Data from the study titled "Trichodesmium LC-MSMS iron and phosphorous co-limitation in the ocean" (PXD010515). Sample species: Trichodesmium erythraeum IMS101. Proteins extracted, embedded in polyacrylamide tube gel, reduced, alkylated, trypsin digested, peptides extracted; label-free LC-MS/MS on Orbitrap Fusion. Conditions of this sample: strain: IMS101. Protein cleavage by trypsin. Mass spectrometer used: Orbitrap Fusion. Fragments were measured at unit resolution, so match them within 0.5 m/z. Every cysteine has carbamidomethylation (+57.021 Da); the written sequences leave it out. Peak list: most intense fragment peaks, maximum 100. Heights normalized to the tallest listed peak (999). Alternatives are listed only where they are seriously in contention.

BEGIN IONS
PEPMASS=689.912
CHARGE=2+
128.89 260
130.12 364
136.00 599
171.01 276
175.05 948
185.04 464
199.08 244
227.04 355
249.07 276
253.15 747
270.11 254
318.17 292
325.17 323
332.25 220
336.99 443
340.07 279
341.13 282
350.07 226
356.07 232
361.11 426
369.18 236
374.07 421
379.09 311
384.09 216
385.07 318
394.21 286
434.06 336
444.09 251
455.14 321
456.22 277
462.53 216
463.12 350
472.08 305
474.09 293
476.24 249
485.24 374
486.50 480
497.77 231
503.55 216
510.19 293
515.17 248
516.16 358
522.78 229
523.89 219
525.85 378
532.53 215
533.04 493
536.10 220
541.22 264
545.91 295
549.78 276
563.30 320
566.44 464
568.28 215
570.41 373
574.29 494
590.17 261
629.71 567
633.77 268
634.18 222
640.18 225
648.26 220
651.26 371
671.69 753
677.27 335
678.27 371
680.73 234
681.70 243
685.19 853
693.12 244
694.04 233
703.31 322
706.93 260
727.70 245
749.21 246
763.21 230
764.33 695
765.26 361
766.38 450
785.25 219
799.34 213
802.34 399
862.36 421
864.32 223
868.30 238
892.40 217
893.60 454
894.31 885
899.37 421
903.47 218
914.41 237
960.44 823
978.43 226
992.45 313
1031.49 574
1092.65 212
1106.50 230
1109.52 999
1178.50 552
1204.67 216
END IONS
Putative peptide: LRPLILANSPER
Match confidence: confident, 98%
Formula: C61H107N19O17
Monoisotopic mass: 1377.8092 Da
Source protein: DUF3086 domain-containing protein (Tery_3051, Q10ZX5)
Protein positions: 293-304
Species: Trichodesmium erythraeum
Precursor neutral mass: 1377.809 Da
Order not shown by the fragments: L1-R2, P3-L4, A7-S9, P10-E11
What each peak is:
| m/z | ion |
|---|---|
| 175.05 | y1 |
| 253.15 | b2-17 |
| 270.11 | b2 |
| 336.99 | y6^2+ |
| 350.07 | b3-17 |
| 384.09 | y3-17 |
| 680.73 | p-18^2+ |
| 899.37 | y8 |
| 978.43 | b9 |
| 1109.52 | y10 |
| 1204.67 | b11 |